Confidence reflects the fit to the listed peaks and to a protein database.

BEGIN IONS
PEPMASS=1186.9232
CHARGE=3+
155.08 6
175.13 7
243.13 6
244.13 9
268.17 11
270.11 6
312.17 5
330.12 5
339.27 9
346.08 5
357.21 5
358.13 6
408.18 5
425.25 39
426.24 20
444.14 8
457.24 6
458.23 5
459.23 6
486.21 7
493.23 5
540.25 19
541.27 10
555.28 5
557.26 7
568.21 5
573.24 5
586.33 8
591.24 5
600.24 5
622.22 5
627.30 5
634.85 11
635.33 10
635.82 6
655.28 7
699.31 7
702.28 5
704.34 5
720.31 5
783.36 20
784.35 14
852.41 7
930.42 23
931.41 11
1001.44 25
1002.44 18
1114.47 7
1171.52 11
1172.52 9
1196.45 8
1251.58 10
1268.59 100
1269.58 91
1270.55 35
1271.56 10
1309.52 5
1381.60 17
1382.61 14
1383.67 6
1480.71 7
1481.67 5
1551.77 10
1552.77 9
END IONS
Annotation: {"y1": 175.13, "b4-H2O": 357.21, "y3-NH3": 408.18, "y3": 425.25, "b5-H2O": 444.14, "y4": 540.25, "b6-H2O": 557.26, "y11++": 586.33, "y12++": 634.85, "y5": 655.28, "b7": 704.34, "y7": 783.36, "y8": 930.42, "y8 M+1": 931.41, "y9": 1001.44, "y9 M+1": 1002.44, "y10": 1114.47, "y11": 1171.52, "y11 M+1": 1172.52, "b11": 1196.45, "y12-NH3": 1251.58, "y12": 1268.59, "y12 M+1": 1269.58, "b12": 1309.52, "y13": 1381.60, "y13 M+1": 1382.61, "y14": 1480.71, "y14 M+1": 1481.67, "y15": 1551.77, "y15 M+1": 1552.77}
Suggested sequence: ISSSSLEFC[+57.0215]NALLEDQNVAVIPGIAFGADDHIR, 0.98
PTMs: carbamidomethylation on C9; Molecular formula: C155H244N42O52S; Mass error: +0.5 ppm; Intensity explained: 66%; Bond coverage: 16 of 32; From protein: Aminotransferase (Tery_0293, Q119Q1); Species: Trichodesmium erythraeum; Order not fixed by the main ion series: I1-E7, F8-A11, L13-V18, G27-A28, H31-I32

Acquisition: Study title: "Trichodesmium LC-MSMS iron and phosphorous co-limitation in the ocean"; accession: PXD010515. Material from Trichodesmium erythraeum IMS101 was analysed. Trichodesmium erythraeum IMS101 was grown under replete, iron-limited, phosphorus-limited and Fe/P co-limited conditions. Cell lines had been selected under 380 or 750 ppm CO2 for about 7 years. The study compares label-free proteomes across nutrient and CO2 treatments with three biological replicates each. Protease: trypsin. Measured on Orbitrap Fusion. The fragment scans are low resolution (about ±0.5 m/z).